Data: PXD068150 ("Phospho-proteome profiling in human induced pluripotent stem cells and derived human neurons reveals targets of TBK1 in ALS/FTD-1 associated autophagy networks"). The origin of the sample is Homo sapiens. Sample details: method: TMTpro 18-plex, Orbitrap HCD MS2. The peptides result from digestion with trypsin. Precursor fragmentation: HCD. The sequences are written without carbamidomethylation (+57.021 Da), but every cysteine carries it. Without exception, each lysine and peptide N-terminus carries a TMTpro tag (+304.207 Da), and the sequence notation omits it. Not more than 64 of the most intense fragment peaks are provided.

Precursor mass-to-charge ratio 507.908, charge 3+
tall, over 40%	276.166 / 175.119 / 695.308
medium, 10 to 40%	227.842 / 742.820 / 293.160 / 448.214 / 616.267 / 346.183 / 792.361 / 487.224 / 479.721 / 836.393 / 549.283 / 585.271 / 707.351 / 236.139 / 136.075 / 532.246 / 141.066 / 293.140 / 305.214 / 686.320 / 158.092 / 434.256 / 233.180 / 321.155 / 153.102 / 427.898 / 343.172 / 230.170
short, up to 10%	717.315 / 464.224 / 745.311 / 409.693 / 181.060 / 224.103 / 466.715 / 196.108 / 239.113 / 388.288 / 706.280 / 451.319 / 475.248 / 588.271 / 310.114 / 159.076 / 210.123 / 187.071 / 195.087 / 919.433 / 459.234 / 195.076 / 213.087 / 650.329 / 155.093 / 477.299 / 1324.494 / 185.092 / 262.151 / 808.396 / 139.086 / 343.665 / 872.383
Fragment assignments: 158.092 (y1-NH3+); 175.119 (y1+); 276.166 (y2+); 293.140 (y5++); 305.214 (intact tag); 310.114 (internal HGD); 343.665 (y6++); 434.256 (b1+); 448.214 (y4+); 487.224 (y9++); 549.283 (b2+); 585.271 (y5+); 650.329 (b3+); 686.320 (y6+); 707.351 (b4+); 808.396 (a5+); 836.393 (b5+); 872.383 (y8+); 919.433 (b6-H2O+)
ID: EDTGETHGDTR - near certain, 99%
Calculated monoisotopic mass: 1520.7028 Da; Explained intensity: 42%; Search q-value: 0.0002; From protein: Serum response factor-binding protein 1 (SRFBP1, Q8NEF9); Order not shown by the fragments: G8-D9